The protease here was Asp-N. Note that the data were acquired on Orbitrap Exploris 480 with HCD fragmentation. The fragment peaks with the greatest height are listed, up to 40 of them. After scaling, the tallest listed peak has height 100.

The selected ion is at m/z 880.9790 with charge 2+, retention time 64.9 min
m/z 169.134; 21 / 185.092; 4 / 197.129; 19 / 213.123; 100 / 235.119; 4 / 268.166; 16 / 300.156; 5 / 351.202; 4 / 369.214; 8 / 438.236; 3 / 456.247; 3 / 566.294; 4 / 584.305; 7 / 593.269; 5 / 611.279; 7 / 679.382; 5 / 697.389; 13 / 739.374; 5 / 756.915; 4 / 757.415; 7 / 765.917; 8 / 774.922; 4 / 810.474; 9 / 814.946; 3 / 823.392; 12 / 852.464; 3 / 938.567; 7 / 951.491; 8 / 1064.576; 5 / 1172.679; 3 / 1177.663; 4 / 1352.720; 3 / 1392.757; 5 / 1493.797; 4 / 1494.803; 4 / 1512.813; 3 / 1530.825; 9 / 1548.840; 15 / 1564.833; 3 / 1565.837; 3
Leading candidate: PVATSQLLKPHTTSSPP
Confidence: very strong, 99%
Mods: none; Calculated monoisotopic mass: 1759.9468 Da; Precursor mass error: -1.9 ppm; Share of listed intensity explained: 91%; Backbone bonds with an ion: 11 of 16; Measured neutral mass: 1759.943 Da; Termini: one end was not made by the enzyme; Order taken from the database: P1-V2, P10-H11, T12-S14
Explained peaks: 169.134 (a2) | 185.092 (int SP) | 197.129 (b2) | 213.123 (y2) | 235.119 (int PH) | 268.166 (b3) | 300.156 (y3) | 351.202 (b4-H2O) | 369.214 (b4) | 438.236 (b5-H2O) | 456.247 (b5) | 566.294 (b6-H2O) | 584.305 (b6) | 611.279 (int PHTTSS) | 679.382 (b7-H2O) | 697.389 (b7) | 765.917 (b15-H2O²⁺) | 774.922 (b15²⁺) | 810.474 (b8) | 823.392 (y8) | 938.567 (b9) | 951.491 (y9) | 1064.576 (y10) | 1172.679 (b11) | 1177.663 (y11) | 1392.757 (y13) | 1493.797 (y14) | 1494.803 (y14+i) | 1530.825 (b15-H2O) | 1548.840 (b15) | 1564.833 (y15) | 1565.837 (y15+i)